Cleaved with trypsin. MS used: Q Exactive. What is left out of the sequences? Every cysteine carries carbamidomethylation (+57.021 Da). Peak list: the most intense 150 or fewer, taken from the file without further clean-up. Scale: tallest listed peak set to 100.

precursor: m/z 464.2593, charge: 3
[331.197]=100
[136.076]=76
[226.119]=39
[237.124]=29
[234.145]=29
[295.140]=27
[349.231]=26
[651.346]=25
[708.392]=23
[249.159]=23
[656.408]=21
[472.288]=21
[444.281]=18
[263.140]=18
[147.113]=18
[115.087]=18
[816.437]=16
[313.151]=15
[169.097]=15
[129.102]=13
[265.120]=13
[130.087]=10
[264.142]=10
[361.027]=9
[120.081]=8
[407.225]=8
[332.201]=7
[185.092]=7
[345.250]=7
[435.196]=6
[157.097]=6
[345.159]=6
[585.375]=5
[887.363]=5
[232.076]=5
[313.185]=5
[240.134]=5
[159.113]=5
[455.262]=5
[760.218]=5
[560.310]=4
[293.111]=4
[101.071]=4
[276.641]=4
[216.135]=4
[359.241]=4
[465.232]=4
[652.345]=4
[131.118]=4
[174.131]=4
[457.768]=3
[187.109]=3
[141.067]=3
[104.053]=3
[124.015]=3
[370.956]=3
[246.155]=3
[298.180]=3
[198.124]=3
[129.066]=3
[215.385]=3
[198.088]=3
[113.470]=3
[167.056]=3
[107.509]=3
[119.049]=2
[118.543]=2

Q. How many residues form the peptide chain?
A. It contains 13 residues.

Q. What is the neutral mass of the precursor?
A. Computed: 1389.756 Da. Method: (m/z − 1.00728) × 3.

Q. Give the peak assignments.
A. 147.113 [y1], 234.145 [y2], 331.197 [y3], 444.281 [y4], 708.392 [y6], 187.109 [b2], 129.102 [y1-H2O], 130.087 [y1-NH3], 216.135 [y2-H2O], 313.185 [y3-H2O], 157.097 [y3-H2O^2], 169.097 [b2-H2O], 240.134 [b3-H2O], 159.113 [a2], 185.092 [int PS], 198.124 [int PQ-CO], 226.119 [int PQ], 237.124 [int TY-CO], 265.120 [int TY], 295.140 [int PQS-H2O], 313.151 [int PQS], 465.232 [int SITY], 101.071 [Imm-Q], 136.076 [Imm-Y], 332.201 [y3 isotope]

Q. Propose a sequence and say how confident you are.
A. VSAPQSITYLPSK [99%]

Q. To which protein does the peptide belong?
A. Lipoprotein (HMPREF9195_00934, A0AA87NRF3, Treponema medium), residues 234 to 246.

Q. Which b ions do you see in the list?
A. b2.

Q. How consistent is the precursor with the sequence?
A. The calculated m/z comes out at 464.2574, for an error of +4.1 ppm.

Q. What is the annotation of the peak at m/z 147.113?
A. Ion: y1. m/z: 147.113. Corresponds to the last residue (K), charge 1+.